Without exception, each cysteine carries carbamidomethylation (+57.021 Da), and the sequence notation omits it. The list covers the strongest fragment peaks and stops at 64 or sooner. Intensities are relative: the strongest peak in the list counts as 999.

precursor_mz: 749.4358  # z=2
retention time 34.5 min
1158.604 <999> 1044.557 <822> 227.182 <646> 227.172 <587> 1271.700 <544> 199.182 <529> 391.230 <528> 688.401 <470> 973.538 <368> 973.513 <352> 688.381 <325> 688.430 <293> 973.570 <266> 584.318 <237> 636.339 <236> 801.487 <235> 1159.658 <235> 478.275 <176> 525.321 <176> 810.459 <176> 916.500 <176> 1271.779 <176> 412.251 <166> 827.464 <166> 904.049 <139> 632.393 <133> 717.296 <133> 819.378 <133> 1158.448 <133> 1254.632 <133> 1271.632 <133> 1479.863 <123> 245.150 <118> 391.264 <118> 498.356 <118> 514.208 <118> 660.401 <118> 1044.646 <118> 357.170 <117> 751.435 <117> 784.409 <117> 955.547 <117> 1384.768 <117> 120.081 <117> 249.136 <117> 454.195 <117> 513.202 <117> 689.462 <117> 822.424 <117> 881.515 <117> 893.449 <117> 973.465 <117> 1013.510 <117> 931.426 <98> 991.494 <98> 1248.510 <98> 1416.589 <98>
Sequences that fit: {"IILNAGDIPLSPFK": "firm, 99%"}
Modified residues: none | Chemical formula: C71H116N16O19 | Monoisotopic mass: 1496.8603 Da | Precursor mass error: -2.1 ppm | Bond coverage: 10 of 13 | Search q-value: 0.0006 | Residues the ladder does not order: P9-L10, P12-K14
Fragment annotation:
1158.604 <999>(y11) 1044.557 <822>(y10) 227.182 <646>(unassigned) 227.172 <587>(b2) 1271.700 <544>(y12) 199.182 <529>(a2) 391.230 <528>(y3) 688.401 <470>(y6) 973.538 <368>(y9) 973.513 <352>(unassigned) 688.381 <325>(unassigned) 688.430 <293>(unassigned) 973.570 <266>(unassigned) 584.318 <237>(unassigned) 636.339 <236>(y12^2) 801.487 <235>(y7) 1159.658 <235>(unassigned) 478.275 <176>(y4) 525.321 <176>(b5) 810.459 <176>(b8) 916.500 <176>(y8) 1271.779 <176>(unassigned) 412.251 <166>(int(ILNA)) 827.464 <166>(unassigned) 904.049 <139>(unassigned) 632.393 <133>(unassigned) 717.296 <133>(unassigned) 819.378 <133>(unassigned) 1158.448 <133>(unassigned) 1254.632 <133>(y12-NH3) 1271.632 <133>(unassigned) 1479.863 <123>(unassigned) 245.150 <118>(unassigned) 391.264 <118>(unassigned) 498.356 <118>(unassigned) 514.208 <118>(unassigned) 660.401 <118>(unassigned) 1044.646 <118>(unassigned) 357.170 <117>(int(AGDI)) 751.435 <117>(unassigned) 784.409 <117>(unassigned) 955.547 <117>(y9-H2O) 1384.768 <117>(y13) 120.081 <117>(Imm-F) 249.136 <117>(unassigned) 454.195 <117>(unassigned) 513.202 <117>(unassigned) 689.462 <117>(unassigned) 822.424 <117>(unassigned) 881.515 <117>(unassigned) 893.449 <117>(unassigned) 973.465 <117>(unassigned) 1013.510 <117>(unassigned) 931.426 <98>(unassigned) 991.494 <98>(unassigned) 1248.510 <98>(unassigned) 1416.589 <98>(unassigned)

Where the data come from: The sample under study is from Opisthorchis viverrini. Sample conditions: material: 120k extracellular vesicles from adult worm excretory/secretory products; medium: RPMI 1640 with 1% glucose; extract: intravesicular cargo proteins (sonication release); fraction: gel slice 4. The digest was prepared with trypsin. Data were collected on TripleTOF 6600.